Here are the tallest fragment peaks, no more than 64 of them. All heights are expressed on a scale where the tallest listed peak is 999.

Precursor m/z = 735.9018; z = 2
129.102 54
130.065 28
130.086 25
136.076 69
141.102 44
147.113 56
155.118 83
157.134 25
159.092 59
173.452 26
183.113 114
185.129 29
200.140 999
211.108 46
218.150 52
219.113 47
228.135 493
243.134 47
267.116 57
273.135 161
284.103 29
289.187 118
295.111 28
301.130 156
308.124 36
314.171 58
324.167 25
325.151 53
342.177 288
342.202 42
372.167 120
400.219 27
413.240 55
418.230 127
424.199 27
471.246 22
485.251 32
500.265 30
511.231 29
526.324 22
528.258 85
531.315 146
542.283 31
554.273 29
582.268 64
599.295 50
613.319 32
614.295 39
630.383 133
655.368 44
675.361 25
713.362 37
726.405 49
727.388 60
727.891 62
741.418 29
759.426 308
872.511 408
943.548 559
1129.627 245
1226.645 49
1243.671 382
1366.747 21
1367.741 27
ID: NINWAIEVLEAAK
Confidence in the match: 99%
Other possibilities: none in contention
PTMs: none | Molecular formula: C67H107N17O20 | Calculated mass: 1469.7878 Da | Share of listed intensity explained: 86% | Backbone bonds with an ion: 11 of 12 | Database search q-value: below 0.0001 | From protein: Citrate lyase subunit beta (citE, A0AA86ANL9) | Position in protein: 241-253
Marked peaks:
129.102 54 y1-H2O
130.065 28 none
130.086 25 y1-NH3
136.076 69 none
141.102 44 none
147.113 56 y1
155.118 83 none
157.134 25 internal AI-CO
159.092 59 immonium W
173.452 26 none
183.113 114 none
185.129 29 internal AI
200.140 999 a2
211.108 46 b2-NH3
218.150 52 y2
219.113 47 none
228.135 493 b2
243.134 47 internal IE
267.116 57 none
273.135 161 internal NW-CO
284.103 29 none
289.187 118 y3
295.111 28 none
301.130 156 internal NW
308.124 36 none
314.171 58 internal AIE
324.167 25 b3-H2O
325.151 53 b3-NH3
342.177 288 b3
342.202 42 internal IEV
372.167 120 internal NWA
400.219 27 y4-H2O
413.240 55 internal AIEV
418.230 127 y4
424.199 27 none
471.246 22 internal EVLE
485.251 32 internal INWA
500.265 30 a4
511.231 29 b4-NH3
526.324 22 none
528.258 85 b4
531.315 146 y5
542.283 31 none
554.273 29 none
582.268 64 b5-NH3
599.295 50 b5
613.319 32 none
614.295 39 none
630.383 133 y6
655.368 44 none
675.361 25 none
713.362 37 none
726.405 49 none
727.388 60 prec-NH3++
727.891 62 prec-NH3++ isotope
741.418 29 y7-H2O
759.426 308 y7
872.511 408 y8
943.548 559 y9
1129.627 245 y10
1226.645 49 y11-NH3
1243.671 382 y11
1366.747 21 none
1367.741 27 none

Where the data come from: Species in the dataset: Sulfurospirillum multivorans and Sulfurospirillum cavolei NBRC 109482. The sample was digested using trypsin. Which instrument and fragmentation? Orbitrap Fusion and HCD.